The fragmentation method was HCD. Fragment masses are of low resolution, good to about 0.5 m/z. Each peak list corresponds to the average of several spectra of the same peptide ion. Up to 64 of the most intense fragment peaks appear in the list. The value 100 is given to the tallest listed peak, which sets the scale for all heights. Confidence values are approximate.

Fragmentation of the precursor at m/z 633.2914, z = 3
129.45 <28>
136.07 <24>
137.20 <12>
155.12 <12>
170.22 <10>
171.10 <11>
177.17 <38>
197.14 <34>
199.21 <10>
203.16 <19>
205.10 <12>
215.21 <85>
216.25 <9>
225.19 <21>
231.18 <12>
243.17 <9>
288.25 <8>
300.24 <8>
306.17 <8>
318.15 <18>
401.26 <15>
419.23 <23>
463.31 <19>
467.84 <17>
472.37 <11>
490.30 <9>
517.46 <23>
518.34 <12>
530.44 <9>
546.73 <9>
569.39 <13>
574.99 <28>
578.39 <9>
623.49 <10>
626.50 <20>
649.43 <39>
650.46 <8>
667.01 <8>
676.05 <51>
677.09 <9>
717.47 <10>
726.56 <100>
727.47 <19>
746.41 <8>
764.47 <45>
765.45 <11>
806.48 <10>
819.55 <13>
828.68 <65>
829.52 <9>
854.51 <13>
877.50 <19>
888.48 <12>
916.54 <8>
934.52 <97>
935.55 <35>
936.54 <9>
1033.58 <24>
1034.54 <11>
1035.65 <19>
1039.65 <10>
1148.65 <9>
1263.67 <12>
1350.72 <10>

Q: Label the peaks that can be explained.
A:
463.31 → y3
578.39 → y4
649.43 → y5
764.47 → y6
877.50 → y7
934.52 → y8
467.84 → y8²⁺
1033.58 → y9
517.46 → y9²⁺
1148.65 → y10
574.99 → y10²⁺
1263.67 → y11
1350.72 → y12
676.05 → y12²⁺
726.56 → y13²⁺
828.68 → y15²⁺
243.17 → b2
300.24 → b3
746.41 → y6-H2O
916.54 → y8-H2O
306.17 → y8-H2O³⁺
623.49 → y11-H2O²⁺
667.01 → y12-H2O²⁺
717.47 → y13-H2O²⁺
819.55 → y15-H2O²⁺
225.19 → b2-H2O
215.21 → a2
650.46 → y5 isotope
765.45 → y6 isotope
935.55 → y8 isotope
1034.54 → y9 isotope

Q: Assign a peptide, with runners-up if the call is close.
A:
* EIGFTSDDVGLDADRC[+57.0215]K | secure, 99%